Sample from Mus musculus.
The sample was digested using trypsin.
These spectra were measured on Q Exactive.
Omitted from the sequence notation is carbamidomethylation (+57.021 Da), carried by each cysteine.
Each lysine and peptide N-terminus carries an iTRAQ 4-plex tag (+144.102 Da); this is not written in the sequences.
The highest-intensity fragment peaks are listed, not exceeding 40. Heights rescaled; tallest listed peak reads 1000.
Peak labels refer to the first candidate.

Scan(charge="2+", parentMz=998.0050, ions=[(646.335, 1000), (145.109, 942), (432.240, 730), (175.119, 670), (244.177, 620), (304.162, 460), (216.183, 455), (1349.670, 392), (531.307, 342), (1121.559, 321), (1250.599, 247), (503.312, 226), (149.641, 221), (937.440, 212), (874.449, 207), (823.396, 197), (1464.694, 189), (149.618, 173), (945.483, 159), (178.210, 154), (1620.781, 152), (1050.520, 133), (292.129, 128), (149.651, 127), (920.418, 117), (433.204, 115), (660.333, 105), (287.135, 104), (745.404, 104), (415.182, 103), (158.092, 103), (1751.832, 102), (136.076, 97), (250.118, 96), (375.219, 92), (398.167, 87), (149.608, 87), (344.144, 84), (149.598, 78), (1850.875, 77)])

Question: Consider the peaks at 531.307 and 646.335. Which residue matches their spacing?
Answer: The separation is 115.028, consistent with aspartate (D) at residue mass 115.027.

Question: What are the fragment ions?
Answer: y1 = 175.119, y2 = 304.162, y3 = 433.204, y5 = 660.333, y6 = 823.396, y7 = 937.440, y8 = 1050.520, y9 = 1121.559, y10 = 1250.599, y11 = 1349.670, y12 = 1464.694, y14 = 1620.781, y15 = 1751.832, b1 = 244.177, b2 = 375.219, b3 = 432.240, b4 = 531.307, b5 = 646.335, b6 = 745.404, b7 = 874.449, b8 = 945.483, y1-NH3 = 158.092, y2-NH3 = 287.135, y7-NH3 = 920.418, a1 = 216.183, a4 = 503.312, internal YQ = 292.129, internal DVE = 344.144, internal DVEA = 415.182, Y immonium = 136.076, cleaved tag = 145.109

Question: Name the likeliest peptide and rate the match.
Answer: VMGVDVEALNYQVEER (confident)

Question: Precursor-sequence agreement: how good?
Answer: The calculated m/z is 998.0023, so the error is +2.7 ppm.

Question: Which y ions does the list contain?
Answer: y1, y2, y3, y5, y6, y7, y8, y9, y10, y11, y12, y14 and y15.